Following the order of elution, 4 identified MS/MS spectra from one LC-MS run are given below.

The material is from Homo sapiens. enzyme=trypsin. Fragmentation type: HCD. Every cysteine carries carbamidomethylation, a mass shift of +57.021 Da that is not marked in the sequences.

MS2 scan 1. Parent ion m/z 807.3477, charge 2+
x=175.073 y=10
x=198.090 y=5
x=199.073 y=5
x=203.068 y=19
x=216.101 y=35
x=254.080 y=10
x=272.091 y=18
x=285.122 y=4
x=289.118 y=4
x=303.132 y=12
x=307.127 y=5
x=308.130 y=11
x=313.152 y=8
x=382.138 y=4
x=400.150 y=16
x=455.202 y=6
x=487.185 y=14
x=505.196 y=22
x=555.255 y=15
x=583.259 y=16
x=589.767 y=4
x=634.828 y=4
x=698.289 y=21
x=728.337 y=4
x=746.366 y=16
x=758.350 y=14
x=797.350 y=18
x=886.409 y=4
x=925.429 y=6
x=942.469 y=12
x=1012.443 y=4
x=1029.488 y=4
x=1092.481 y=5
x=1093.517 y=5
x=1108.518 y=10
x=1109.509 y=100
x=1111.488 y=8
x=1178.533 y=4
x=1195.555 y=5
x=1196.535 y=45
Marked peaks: y4+ = 583.26, y5+ = 698.29, y6+ = 797.35, y8+ = 1012.44, y9+ = 1109.51, y9++ = 555.26, y10+ = 1196.54, b2+ = 203.07, b5+ = 505.20, y9-NH3+ = 1092.48, y10-H2O+ = 1178.53, y10-H2O++ = 589.77, b3-H2O+ = 272.09, b4-H2O+ = 400.15, b5-H2O+ = 487.19, a2+ = 175.07, internal SQ-H2O = 198.09, internal SQ = 216.10, internal SSQ-H2O = 285.12, internal SSQ = 303.13, internal QSP = 313.15
Call: DSSQSPSQVDQ(deam)FCK (0.99)

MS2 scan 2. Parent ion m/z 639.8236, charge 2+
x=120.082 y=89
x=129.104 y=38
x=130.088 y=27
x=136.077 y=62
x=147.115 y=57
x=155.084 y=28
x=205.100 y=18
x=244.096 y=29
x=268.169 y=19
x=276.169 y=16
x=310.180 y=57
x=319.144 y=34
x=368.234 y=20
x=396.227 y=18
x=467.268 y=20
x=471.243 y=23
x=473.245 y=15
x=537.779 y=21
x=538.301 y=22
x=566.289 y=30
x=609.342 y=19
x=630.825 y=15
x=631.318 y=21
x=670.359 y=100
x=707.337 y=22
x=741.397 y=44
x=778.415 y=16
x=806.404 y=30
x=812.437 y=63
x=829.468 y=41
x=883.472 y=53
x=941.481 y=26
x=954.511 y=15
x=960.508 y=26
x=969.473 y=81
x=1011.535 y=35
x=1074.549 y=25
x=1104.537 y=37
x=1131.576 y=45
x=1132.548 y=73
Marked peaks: y1+ = 147.12, y2+ = 310.18, y3+ = 473.25, y6+ = 829.47, y7+ = 960.51, y8+ = 1074.55, y8++ = 537.78, y9+ = 1131.58, y9++ = 566.29, b2+ = 205.10, b3+ = 319.14, b6+ = 707.34, b7+ = 806.40, b8+ = 969.47, b9+ = 1132.55, y1-H2O+ = 129.10, y1-NH3+ = 130.09, y6-NH3+ = 812.44, a7+ = 778.42, a8+ = 941.48, a9+ = 1104.54, precursor-H2O++ = 630.83, precursor-NH3++ = 631.32, imm. F = 120.08, imm. Y = 136.08
Call: FGNMTRVYYK (0.99)
Likely co-fragmented peptide: PGLGAAAAPAPETR, charge 2, m/z 639.85; its peaks: b2+ = 155.08, b3+ = 268.17, y2+ = 276.17, b5+ = 396.23, b6+ = 467.27, b8+ = 609.34, y6+ = 670.36, y7+ = 741.40, y9+ = 883.47, y10+ = 954.51, y11+ = 1011.54

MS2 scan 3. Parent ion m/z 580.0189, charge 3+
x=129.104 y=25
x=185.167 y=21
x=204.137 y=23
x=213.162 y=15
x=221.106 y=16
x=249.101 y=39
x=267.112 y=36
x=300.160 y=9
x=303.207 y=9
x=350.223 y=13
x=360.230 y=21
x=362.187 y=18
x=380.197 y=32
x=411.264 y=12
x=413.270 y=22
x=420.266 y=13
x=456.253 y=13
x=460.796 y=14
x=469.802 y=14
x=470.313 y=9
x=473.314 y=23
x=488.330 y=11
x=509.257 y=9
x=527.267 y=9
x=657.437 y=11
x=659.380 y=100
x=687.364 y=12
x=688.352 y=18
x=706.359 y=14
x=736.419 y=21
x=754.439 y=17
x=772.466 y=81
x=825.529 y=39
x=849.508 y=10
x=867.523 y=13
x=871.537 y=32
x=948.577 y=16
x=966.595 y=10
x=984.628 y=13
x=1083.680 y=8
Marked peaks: y2+ = 204.14, y3+ = 303.21, y4+ = 360.23, y5+ = 473.31, y7+ = 659.38, y8+ = 772.47, y9+ = 871.54, y10+ = 984.63, y11+ = 1083.68, b2+ = 267.11, b3+ = 380.20, b4+ = 527.27, b6+ = 754.44, b7+ = 867.52, b8+ = 966.60, y1-H2O+ = 129.10, b2-H2O+ = 249.10, b3-H2O+ = 362.19, b4-H2O+ = 509.26, b6-H2O+ = 736.42, b7-H2O+ = 849.51, b8-H2O+ = 948.58, internal VL-CO = 185.17, internal VL = 213.16, internal IGE = 300.16, internal LFKV = 488.33
Call: EHLFKVLVIGELGVGK (0.99)

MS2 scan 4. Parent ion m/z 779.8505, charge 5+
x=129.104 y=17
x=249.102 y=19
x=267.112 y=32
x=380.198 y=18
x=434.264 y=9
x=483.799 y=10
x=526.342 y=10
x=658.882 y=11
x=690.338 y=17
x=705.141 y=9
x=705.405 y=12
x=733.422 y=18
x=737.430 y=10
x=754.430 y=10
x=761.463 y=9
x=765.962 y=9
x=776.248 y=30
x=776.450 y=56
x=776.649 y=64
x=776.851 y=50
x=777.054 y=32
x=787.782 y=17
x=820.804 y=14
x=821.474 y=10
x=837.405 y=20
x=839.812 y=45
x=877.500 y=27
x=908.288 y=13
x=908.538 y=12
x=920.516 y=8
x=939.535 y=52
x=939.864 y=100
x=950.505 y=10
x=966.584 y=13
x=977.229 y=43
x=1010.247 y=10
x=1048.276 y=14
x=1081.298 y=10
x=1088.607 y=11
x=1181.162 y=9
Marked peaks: y5+ = 690.34, y6+ = 837.41, y7+ = 950.51, y17++ = 1088.61, y19++ = 1181.16, y19+++ = 787.78, y20+++ = 820.80, y21+++ = 839.81, y22+++ = 877.50, y23+++ = 920.52, y24+++ = 939.54, y25+++ = 977.23, y26+++ = 1010.25, b2+ = 267.11, b3+ = 380.20, b6+ = 754.43, b7++ = 434.26, b8+ = 966.58, b8++ = 483.80, b2-H2O+ = 249.10, precursor-H2O^5 = 776.25, precursor-NH3^5 = 776.45, precursor-NH3^5 isotope = 776.65, precursor-NH3^5 2nd isotope = 776.85, precursor-NH3^5 3rd isotope = 777.05, y24+++ isotope = 939.86
Call: EHLFKVLVIGELGVGKTSIIKRYVHQLFSQHYR (0.90)